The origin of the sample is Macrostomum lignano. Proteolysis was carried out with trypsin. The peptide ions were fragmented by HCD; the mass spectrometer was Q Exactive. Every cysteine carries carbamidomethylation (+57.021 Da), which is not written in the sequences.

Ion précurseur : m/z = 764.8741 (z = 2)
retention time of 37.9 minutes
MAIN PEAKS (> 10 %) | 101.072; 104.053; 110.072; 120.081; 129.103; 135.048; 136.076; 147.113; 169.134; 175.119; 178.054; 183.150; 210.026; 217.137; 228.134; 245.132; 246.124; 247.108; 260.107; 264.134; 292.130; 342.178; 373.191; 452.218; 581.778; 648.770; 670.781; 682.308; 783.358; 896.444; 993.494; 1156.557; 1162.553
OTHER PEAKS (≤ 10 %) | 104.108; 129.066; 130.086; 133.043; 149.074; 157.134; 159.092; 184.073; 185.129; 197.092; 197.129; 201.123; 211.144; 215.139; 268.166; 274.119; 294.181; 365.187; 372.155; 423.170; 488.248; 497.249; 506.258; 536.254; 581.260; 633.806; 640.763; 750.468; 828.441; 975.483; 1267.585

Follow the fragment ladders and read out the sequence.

The precursor at m/z 764.8741, charge 2+, has a neutral mass of 1527.734 Da.

y ions read from the C-terminal end; the starting point is water plus a proton (19.018):
y1 147.113: +128.095 = K
y3 365.187: +218.074 = a gap consistent with A + M(+15.99), or M + S
y4 452.218: +87.031 = S
y5 581.260: +129.042 = E
y6 682.308: +101.048 = T
y7 783.358: +101.050 = T
y8 896.444: +113.086 = L/I
y9 993.494: +97.050 = P
y10 1156.557: +163.063 = Y
Between the last y ion and the whole peptide (MH+): 372.18 = a stretch of undetermined residues

b ions in order from the N-terminus, measured from a proton (1.007):
b2 245.132: +244.125 = a gap consistent with F + P, or L/I + M
b3 373.191: +128.059 = Q
b4 536.254: +163.063 = Y

These steps get as far as [244.125 Da]QYPLTTES[218.074 Da]K, leaving the gaps open. Read L as L or I.

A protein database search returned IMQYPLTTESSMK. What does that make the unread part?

- IM: calculated 244.125, observed 244.125
- SM: calculated 218.073, observed 218.074
Peptide mass: 1527.731 Da (calculated).

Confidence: secure, 99%
Fragment annotation:
993.494  y(9)
101.072  imm. Q
217.137  a(2)
373.191  b(3)
260.107  int MQ
1156.557  y(10)
245.132  b(2)
264.134  int QY-28
136.076  imm. Y
783.358  y(7)
129.103  y(1)-18
452.218  y(4)
292.130  int QY
682.308  y(6)
104.053  imm. M
183.150  int PL-28
147.113  y(1)
896.444  y(8)
975.483  y(9)-18
197.129  int LT-18
1267.585  y(11)-17
633.806  y(11)-18^2+
423.170  int MQY
581.260  y(5)
215.139  int LT
497.249  y(9)^2+
211.144  int PL
130.086  y(1)-17
488.248  y(9)-18^2+
536.254  b(4)
365.187  y(3)